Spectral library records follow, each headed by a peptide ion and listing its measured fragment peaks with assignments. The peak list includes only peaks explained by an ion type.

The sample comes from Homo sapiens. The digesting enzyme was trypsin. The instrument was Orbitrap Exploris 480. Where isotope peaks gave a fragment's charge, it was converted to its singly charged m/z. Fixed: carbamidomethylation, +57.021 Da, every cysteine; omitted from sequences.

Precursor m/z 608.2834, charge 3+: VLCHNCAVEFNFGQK
pk 110.071 17 = imm H
pk 120.081 51 = imm F
pk 129.102 21 = y1-H2O+
pk 147.113 18 = y1+
pk 185.164 37 = a2+
pk 213.160 18 = b2+
pk 332.192 16 = y3+
pk 392.664 22 = b6++
pk 428.187 16 = b7++
pk 479.264 14 = y4+
pk 593.305 25 = y5+
pk 740.373 68 = y6+
pk 756.326 31 = a6+
pk 784.325 17 = b6+
pk 827.363 67 = a7+
pk 855.355 47 = b7+
pk 869.417 100 = y7+
pk 968.473 32 = y8+
pk 1610.692 33 = y13+
Match probability: 99%

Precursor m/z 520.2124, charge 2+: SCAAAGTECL
pk 132.102 49 = y1+
pk 133.043 97 = imm C(cam)
pk 220.075 6 = a2+
pk 248.070 29 = b2+
pk 274.122 21 = y2-H2O+
pk 292.132 100 = y2+
pk 303.111 7 = int CAA
pk 319.107 42 = b3+
pk 372.134 9 = b4-H2O+
pk 390.143 29 = b4+
pk 403.169 7 = y3-H2O+
pk 421.171 6 = y3+
pk 443.169 10 = b5-H2O+
pk 448.147 7 = int GTEC
pk 461.180 24 = b5+
pk 601.238 29 = b7-H2O+
pk 619.252 13 = b7+
pk 650.282 5 = y6+
pk 730.282 51 = b8-H2O+
pk 748.291 9 = b8+
pk 890.308 6 = b9-H2O+
Match probability: 99%

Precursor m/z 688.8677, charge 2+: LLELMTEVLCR
pk 175.119 8 = y1+
pk 199.180 64 = a2+
pk 215.139 11 = int LE-CO
pk 217.137 3 = int LM-CO
pk 227.175 52 = b2+
pk 243.134 18 = int LE
pk 245.131 3 = int LM
pk 335.149 11 = y2+
pk 356.217 50 = b3+
pk 441.311 4 = a4+
pk 448.234 14 = y3+
pk 469.304 11 = b4+
pk 487.260 6 = int LELM
pk 547.303 19 = y4+
pk 600.340 3 = b5+
pk 676.343 28 = y5+
pk 683.376 2 = b6-H2O+
pk 701.387 3 = b6+
pk 777.392 91 = y6+
pk 890.424 9 = y7-H2O+
pk 908.432 100 = y7+
pk 1003.508 8 = y8-H2O+
pk 1021.517 71 = y8+
pk 1132.550 11 = y9-H2O+
pk 1150.559 95 = y9+
pk 1263.644 9 = y10+
Match probability: 99%